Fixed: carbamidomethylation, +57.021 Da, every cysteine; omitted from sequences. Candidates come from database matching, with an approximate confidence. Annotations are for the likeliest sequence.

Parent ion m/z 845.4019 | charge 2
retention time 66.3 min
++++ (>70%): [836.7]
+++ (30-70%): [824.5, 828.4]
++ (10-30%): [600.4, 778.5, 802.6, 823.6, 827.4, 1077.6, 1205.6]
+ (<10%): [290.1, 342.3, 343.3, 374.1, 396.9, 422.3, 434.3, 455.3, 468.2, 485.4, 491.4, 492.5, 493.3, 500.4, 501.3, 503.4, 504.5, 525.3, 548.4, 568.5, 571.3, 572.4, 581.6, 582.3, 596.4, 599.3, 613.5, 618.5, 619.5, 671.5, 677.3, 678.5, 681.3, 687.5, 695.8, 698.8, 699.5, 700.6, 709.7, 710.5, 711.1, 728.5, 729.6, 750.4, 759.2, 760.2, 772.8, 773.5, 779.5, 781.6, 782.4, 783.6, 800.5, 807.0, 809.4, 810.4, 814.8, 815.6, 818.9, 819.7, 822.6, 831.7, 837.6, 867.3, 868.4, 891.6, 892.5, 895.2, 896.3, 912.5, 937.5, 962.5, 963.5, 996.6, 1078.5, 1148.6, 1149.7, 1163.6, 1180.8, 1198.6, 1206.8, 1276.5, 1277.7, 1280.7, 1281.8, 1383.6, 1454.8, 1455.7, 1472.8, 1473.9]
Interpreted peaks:
- 548.4: y5
- 677.3: y6 +E
- 778.5: y7 +T
- 891.6: y8 +L
- 962.5: y9 +A
- 1077.6: y10 +D
- 1205.6: y12 +GA
- 728.5: b8
- 1472.8: b15
- 468.2: b5-NH3
- 525.3: b6-NH3
- 596.4: b7-NH3
- 782.4: b9-NH3
- 996.6: b11-NH3
- 836.7: prec-H2O++
- 678.5: y6 13C
- 729.6: b8 13C
- 779.5: y7 13C
- 892.5: y8 13C
- 963.5: y9 13C
- 1078.5: y10 13C
- 1206.8: y12 13C
Hits:
#1 QGDLAGADALTENTDAK: 0.99
Calculated mass: 1688.7853 Da | Precursor error: +2.3 ppm | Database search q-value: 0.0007 | Protein match: Protein SHQ1 (SHQ1, P40486) | Protein positions: 100-116 | Protein's organism: Saccharomyces cerevisiae | Precursor neutral mass: 1688.789 Da | Order not shown by the fragments: Q1-A5, G6-A7, N13-D15, A16-K17

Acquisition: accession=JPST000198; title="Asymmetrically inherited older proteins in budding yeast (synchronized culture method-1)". Derived from Saccharomyces cerevisiae. The study looks for older proteins that are asymmetrically kept by budding yeast mother cells during division. Cells were synchronized in G1 with alpha-factor mating pheromone, then grown through one cycle while newly made proteins were labelled with a stable isotope amino acid. Mother and daughter cells were then separated and analysed in three datasets, each split into fractions. The sample was digested using trypsin. Instrument | LTQ Orbitrap. Fragment masses are of low resolution, good to about 0.5 m/z.